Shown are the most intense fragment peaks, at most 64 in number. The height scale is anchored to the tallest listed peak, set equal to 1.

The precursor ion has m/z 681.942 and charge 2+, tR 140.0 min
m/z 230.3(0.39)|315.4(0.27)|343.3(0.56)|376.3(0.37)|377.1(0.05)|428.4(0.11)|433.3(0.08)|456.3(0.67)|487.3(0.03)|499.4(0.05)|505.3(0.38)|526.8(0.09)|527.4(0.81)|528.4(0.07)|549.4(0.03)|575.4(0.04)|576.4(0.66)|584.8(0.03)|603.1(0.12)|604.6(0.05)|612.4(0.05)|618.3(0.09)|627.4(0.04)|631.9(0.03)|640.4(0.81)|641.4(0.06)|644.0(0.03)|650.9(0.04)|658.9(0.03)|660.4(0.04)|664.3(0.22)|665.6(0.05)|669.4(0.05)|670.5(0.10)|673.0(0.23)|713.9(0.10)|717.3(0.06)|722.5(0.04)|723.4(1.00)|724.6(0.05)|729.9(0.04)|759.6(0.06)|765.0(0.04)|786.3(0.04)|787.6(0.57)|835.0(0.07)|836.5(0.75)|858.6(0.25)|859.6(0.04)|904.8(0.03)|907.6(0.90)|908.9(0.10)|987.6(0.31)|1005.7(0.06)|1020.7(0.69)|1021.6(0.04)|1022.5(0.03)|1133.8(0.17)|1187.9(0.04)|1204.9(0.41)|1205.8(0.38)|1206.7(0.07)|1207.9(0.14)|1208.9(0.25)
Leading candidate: [+229.1629]-LLALFAEK[+229.1629]
Reliability: 0.99
Modifications: a TMT 6/10/11-plex tag on the N-terminus and a TMT 6/10/11-plex tag on K8
Monoisotopic mass: 1361.8688 Da
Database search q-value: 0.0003
Measured neutral mass: 1361.869 Da
Annotation:
ion	m/z
y1	376.3
y2	505.3
y3	576.4
y4	723.4
y5	836.5
y6	907.6
y7	1020.7
b1	343.3
b2	456.3
b3	527.4
b4	640.4
b5	787.6
b6	858.6
b7	987.6
y2-H2O	487.3
a1	315.4
a2	428.4
a3	499.4
a5	759.6
parent-H2O++	673.0
y1 13C	377.1
b3 13C	528.4
b4 13C	641.4
y4 13C	724.6
b6 13C	859.6
y7 13C	1021.6

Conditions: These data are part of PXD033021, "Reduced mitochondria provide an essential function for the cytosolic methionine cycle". The analysed material came from Paratrimastix pyriformis. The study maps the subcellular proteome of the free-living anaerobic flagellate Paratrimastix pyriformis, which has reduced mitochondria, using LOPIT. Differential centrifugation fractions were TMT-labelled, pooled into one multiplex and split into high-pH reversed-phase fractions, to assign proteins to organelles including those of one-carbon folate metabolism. Recorded for this sample: material: cells; tmt channels: differential centrifugation subcellular fractions (LOPIT). Protein cleavage by trypsin. Spectra were recorded on Orbitrap Fusion using CID fragmentation. Fragments were measured at unit resolution, so match them within 0.5 m/z.